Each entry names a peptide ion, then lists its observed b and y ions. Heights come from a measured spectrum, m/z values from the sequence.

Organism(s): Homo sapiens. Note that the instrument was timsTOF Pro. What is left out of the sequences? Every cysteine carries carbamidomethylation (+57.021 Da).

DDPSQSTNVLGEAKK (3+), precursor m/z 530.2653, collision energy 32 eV
266.658: 749 [y5++]; 323.200: 830 [y6++]
328.114: 786 [b3]; 346.245: 691 [y3]
475.287: 485 [y4]; 532.309: 999 [y5]
587.825: 683 [y11++]; 630.237: 639 [b6]
645.393: 940 [y6]; 679.867: 698 [y13++]
744.461: 624 [y7]; 858.504: 66 [y8]
959.552: 375 [y9]; 1046.584: 654 [y10]
1261.675: 786 [y12]

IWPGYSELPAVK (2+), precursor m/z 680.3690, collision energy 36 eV
300.171: 548 [b2]; 414.271: 999 [y4]
527.355: 593 [y5]; 743.430: 516 [y7]
963.515: 432 [y9]; 1060.567: 155 [y10]

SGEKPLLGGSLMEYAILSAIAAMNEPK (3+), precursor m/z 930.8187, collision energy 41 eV
402.198: 761 [b4]; 487.251: 529 [y4]
618.292: 556 [y5]; 650.334: 767 [b13++]
689.329: 450 [y6]; 725.419: 318 [b7]
731.866: 999 [b14++]; 760.366: 450 [y7]
767.385: 939 [b15++]; 782.441: 562 [b8]
823.927: 602 [b16++]; 873.450: 172 [y8]
876.439: 496 [y16++]; 880.469: 503 [b17++]
923.985: 893 [b18++]; 926.494: 370 [b10]
944.487: 476 [y9]; 1016.045: 529 [b20++]
1031.519: 351 [y10]; 1033.518: 576 [y20++]
1144.603: 337 [y11]; 1146.603: 463 [y22++]
1170.619: 218 [b12]; 1328.724: 569 [y13]

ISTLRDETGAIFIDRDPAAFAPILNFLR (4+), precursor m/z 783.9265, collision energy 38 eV
436.771: 533 [y7++]; 522.770: 819 [b10++]
549.314: 993 [y4]; 662.398: 505 [y5]
775.482: 387 [y6]; 800.952: 483 [y14++]
815.426: 404 [b7]; 858.465: 365 [y15++]
872.535: 999 [y7]; 915.007: 701 [y16++]
943.572: 241 [y8]; 973.495: 247 [b9]
986.510: 471 [b18++]; 988.541: 471 [y17++]
1022.029: 427 [b19++]; 1044.532: 281 [b10]
1090.641: 163 [y9]; 1095.563: 387 [b20++]
1131.082: 993 [b21++]; 1159.636: 314 [y21++]

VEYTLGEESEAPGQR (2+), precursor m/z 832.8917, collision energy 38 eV
360.199: 268 [y3]; 457.252: 999 [y4]
493.229: 571 [b4]; 528.289: 434 [y5]
606.313: 542 [b5]; 657.331: 445 [y6]
744.363: 428 [y7]; 792.377: 354 [b7]
873.406: 280 [y8]; 921.420: 457 [b8]
1002.449: 382 [y9]; 1059.470: 371 [y10]
1137.495: 308 [b10]; 1172.554: 131 [y11]
1208.532: 57 [b11]; 1273.602: 331 [y12]
1436.665: 217 [y13]

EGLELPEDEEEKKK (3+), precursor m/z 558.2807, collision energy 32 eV
566.280: 999 [y9++]; 622.822: 829 [y10++]
661.388: 607 [y5]; 687.343: 577 [y11++]
772.396: 540 [y13++]; 790.430: 703 [y6]
905.457: 385 [y7]; 1034.500: 474 [y8]
1131.553: 229 [y9]; 1244.637: 392 [y10]
1373.679: 400 [y11]

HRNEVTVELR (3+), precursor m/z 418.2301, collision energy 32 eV
269.130: 131 [b4++]; 288.203: 493 [y2]
408.210: 236 [b3]; 417.246: 410 [y3]
516.314: 419 [y4]; 537.253: 153 [b4]
617.362: 999 [y5]